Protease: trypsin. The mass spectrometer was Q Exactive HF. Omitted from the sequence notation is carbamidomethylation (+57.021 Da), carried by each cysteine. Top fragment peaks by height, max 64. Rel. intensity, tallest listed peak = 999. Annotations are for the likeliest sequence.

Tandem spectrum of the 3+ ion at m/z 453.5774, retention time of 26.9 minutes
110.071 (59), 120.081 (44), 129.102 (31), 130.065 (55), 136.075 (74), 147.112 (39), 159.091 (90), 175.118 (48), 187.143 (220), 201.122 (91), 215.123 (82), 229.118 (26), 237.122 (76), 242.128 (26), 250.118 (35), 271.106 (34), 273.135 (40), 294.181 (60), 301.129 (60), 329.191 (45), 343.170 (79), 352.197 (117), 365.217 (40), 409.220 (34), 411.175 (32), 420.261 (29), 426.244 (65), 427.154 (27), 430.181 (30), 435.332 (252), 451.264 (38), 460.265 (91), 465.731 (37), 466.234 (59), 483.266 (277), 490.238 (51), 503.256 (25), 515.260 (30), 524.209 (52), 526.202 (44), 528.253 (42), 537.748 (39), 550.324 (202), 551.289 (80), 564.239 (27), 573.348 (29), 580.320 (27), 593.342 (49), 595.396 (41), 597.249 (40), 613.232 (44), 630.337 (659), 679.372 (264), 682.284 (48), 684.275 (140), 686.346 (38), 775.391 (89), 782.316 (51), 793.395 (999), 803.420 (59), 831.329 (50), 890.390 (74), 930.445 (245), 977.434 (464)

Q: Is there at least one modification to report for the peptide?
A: No, none.

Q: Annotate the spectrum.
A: 175.118: y1 +R, 329.191: y3 +PG, 426.244: y4 +P, 483.266: y5 +G, 630.337: y6 +F, 793.395: y7 +Y, 930.445: y8 +H, 465.731: y8++, 409.220: y4-NH3, 466.234: y5-NH3, 187.143: a2, 273.135: int HY-CO, 301.129: int HY, 352.197: int TLH, 515.260: int TLHY, 110.071: H immonium, 120.081: F immonium, 136.075: Y immonium

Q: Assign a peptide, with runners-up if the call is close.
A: TITLHYFGPPGR [confident, 99%]

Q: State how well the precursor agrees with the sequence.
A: By calculation the m/z is 453.5787, which means an error of -2.9 ppm.

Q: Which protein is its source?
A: Glutathione S-transferase (PPAR00522_LOCUS2327, A0A7S0ULC7, Polytomella parva), residues 2 to 13.

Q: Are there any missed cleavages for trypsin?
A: The peptide contains none.

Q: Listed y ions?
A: y1, y3, y4, y5, y6, y7 and y8.